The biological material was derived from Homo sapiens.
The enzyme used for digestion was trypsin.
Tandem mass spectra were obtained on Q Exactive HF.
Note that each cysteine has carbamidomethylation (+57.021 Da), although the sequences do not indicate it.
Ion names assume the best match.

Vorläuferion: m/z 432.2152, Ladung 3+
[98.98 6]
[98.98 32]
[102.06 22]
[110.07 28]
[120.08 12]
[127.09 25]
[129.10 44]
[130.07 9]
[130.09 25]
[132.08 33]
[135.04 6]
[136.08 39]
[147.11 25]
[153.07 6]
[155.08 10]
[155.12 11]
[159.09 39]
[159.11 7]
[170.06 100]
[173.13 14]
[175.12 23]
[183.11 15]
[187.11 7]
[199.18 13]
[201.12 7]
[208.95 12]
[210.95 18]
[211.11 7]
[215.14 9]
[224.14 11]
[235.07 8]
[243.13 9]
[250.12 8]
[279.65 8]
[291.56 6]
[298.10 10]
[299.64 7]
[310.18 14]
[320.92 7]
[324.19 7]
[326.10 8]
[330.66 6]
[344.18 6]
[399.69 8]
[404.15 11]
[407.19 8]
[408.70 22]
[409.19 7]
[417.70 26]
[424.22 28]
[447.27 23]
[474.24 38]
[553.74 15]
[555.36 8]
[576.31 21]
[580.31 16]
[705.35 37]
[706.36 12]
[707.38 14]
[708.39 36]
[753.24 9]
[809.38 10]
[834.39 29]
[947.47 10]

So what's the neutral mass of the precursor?
1293.624 Da, the result of (m/z minus 1.00728) times 3.

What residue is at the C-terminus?
That is arginine (R).

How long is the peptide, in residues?
The peptide has 11 residues.

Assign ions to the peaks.
y1 175.12, y4 447.27, y4 2+ 224.14, y5 576.31, y6 705.35, y7 834.39, y7 2+ 417.70, y8 947.47, y8 2+ 474.24, b2 235.07, y3-NH3 2+ 187.11, y5-H2O 2+ 279.65, y6-H2O 2+ 344.18, y7-H2O 2+ 408.70, y7-NH3 2+ 409.19, immonium E 102.06

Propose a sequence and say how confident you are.
M(ox)SLIEEEGSKR
Conf.: 99%
Runners-up: none in contention

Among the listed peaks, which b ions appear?
b2.